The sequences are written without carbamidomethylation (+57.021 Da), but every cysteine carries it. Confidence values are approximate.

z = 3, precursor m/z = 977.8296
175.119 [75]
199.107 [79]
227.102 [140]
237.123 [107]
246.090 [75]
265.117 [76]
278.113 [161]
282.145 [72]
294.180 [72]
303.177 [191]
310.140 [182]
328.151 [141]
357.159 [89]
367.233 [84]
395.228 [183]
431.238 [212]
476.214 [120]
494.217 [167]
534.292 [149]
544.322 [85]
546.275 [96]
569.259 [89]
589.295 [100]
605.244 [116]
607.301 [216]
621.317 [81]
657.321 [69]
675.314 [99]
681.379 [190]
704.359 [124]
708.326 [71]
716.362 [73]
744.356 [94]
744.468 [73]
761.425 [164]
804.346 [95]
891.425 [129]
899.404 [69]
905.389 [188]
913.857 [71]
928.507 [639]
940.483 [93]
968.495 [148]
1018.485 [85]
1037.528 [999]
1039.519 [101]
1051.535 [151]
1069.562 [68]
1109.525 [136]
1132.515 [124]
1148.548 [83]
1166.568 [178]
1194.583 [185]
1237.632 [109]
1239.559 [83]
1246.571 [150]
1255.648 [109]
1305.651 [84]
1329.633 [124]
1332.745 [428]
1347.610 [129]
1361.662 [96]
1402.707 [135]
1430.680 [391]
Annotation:
282.145: int. PPS
294.180: y2+
310.140: int. PET-H2O
328.151: int. PET
357.159: int. PCV
395.228: int. PPSL
431.238: y3+
494.217: int. PCVH
534.292: b4+
544.322: y4+
607.301: int. PCVHL
621.317: int. PPSLPE
681.379: y5+
744.356: int. PCVHLH
928.507: b8+
940.483: y7+
1037.528: y8+
1148.548: y9-H2O+
1166.568: y9+
1194.583: b20++
1237.632: b11-H2O+
1255.648: b11+
1329.633: y10+
1402.707: b12+
1430.680: y11+
Putative IDs:
* KIYEPPSLPETFVTYEPCVHLHFK: 0.99
Modifications: only the fixed ones | Matched intensity: 52% | From protein: Uncharacterized protein (g.23425, A0A1B6G8Q9) | Neutral mass: 2930.467 Da | Residues whose order the peaks leave open: K1-E4, P5-L8, P9-T11, C18-V19, F23-K24
Looks chimeric with: ISSVQHDLDNLTM[Oxidation]ITNNLTEEQDQR (3+, m/z 977.47): y1+ 175.119, y2+ 303.177, y6+ 804.346, y7+ 905.389, y9+ 1132.515, y11+ 1347.610

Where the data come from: The protein sample was treated with trypsin for digestion. The experiment used Orbitrap Fusion Lumos as its mass spectrometer.